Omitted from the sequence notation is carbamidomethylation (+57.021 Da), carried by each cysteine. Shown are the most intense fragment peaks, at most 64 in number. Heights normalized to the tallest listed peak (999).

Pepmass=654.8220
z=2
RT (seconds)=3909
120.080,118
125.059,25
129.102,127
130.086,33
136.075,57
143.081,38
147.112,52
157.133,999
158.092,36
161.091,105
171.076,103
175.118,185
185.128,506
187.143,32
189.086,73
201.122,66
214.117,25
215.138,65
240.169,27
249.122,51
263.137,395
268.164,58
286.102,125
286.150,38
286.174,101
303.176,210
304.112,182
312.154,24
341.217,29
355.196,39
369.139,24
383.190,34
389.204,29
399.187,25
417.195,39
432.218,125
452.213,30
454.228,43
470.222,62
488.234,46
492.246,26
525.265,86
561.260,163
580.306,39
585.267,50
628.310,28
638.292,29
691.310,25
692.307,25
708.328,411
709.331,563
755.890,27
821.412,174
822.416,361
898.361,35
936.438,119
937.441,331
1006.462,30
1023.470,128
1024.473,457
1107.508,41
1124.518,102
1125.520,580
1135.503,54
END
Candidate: ALTSDIFEEQR
Confidence in the match: 0.99
Chemical formula: C56H89N15O21
Share of listed intensity explained: 53%
Cleavages seen: 9 of 10
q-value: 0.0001
Protein's organism: Mus musculus
Precursor neutral mass: 1307.629 Da
Matched peaks:
120.080  F immonium
157.133  a2
158.092  y1-NH3
161.091  internal TS-CO
171.076  internal TS-H2O
175.118  y1
185.128  b2
187.143  internal LT-CO
189.086  internal TS
215.138  internal LT
268.164  b3-H2O
286.102  internal TSD-H2O
286.150  y2-NH3
286.174  b3
303.176  y2
304.112  internal TSD
355.196  b4-H2O
417.195  internal LTSD
432.218  y3
470.222  b5-H2O
488.234  b5
561.260  y4
708.328  y5
821.412  y6
936.438  y7
1006.462  b9
1023.470  y8
1124.518  y9

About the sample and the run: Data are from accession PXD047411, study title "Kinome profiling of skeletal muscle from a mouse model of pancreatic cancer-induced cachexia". The sample was obtained from Mus musculus. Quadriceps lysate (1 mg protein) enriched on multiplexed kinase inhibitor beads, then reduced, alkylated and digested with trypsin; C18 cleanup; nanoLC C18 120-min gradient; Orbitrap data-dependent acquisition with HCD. Experimental condition: strain: C57BL/6J; material: quadriceps muscle; extract: multiplexed kinase inhibitor bead enrichment. Enzyme: trypsin. The fragmentation method was HCD, and the measurements were made on Q Exactive HF.